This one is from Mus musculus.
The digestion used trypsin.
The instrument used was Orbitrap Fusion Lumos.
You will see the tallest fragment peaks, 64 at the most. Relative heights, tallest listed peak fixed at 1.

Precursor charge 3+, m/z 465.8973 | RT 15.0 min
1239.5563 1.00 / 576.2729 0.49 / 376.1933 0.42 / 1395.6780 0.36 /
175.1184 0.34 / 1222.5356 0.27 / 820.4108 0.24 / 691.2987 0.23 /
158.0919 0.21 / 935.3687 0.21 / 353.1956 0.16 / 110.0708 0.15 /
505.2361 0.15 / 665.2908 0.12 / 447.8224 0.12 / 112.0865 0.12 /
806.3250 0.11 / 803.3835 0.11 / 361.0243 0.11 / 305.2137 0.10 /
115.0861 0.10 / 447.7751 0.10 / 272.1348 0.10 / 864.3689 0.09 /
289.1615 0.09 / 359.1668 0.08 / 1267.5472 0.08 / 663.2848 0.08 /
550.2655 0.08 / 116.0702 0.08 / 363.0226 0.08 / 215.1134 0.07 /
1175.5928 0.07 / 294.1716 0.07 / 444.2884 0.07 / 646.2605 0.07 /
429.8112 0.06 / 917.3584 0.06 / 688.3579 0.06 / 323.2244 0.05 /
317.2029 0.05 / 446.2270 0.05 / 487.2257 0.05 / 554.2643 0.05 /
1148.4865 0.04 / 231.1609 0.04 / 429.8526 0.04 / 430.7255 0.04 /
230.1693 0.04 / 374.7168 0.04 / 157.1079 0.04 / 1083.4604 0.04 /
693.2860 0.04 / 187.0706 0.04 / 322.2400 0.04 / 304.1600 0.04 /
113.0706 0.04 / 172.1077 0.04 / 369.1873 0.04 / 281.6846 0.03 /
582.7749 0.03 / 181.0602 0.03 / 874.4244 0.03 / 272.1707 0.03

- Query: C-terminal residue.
  R (arginine).

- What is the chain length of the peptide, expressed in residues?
  It has 10 residues.

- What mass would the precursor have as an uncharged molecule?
  The value is 1394.670 Da, the product of (m/z − 1.00728) and 3.

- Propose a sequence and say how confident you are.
  (+304.21)-REDDAESGGR [0.99]

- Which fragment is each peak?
  175.1184 [y1 +R] | 289.1615 [y3 +GG] | 376.1933 [y4 +S] | 505.2361 [y5 +E] | 576.2729 [y6 +A] | 691.2987 [y7 +D] | 806.3250 [y8 +D] | 935.3687 [y9 +E] | 231.1609 [b1^2 +(+304.21)-R] | 353.1956 [b3^2 +ED] | 820.4108 [b4 +D] | 446.2270 [b5^2 +A] | 554.2643 [b7^2 +ES] | 582.7749 [b8^2 +G] | 157.1079 [y1-H2O] | 158.0919 [y1-NH3] | 215.1134 [y2-NH3] | 272.1348 [y3-NH3] | 359.1668 [y4-NH3] | 487.2257 [y5-H2O] | 917.3584 [y9-H2O] | 688.3579 [b3-NH3] | 803.3835 [b4-NH3] | 874.4244 [b5-NH3] | 1395.6780 [parent] | 187.0706 [int DA] | 112.0865 [imm R-NH3] | 305.2137 [intact tag]

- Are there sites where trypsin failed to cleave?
  Missed cleavage count: 1; located after R1.

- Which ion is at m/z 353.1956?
  m/z 353.1956 is labelled b3^2, which refers to the first 3 residues (RED), charge 2+.

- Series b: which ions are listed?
  b1, b3, b4, b5, b7 and b8.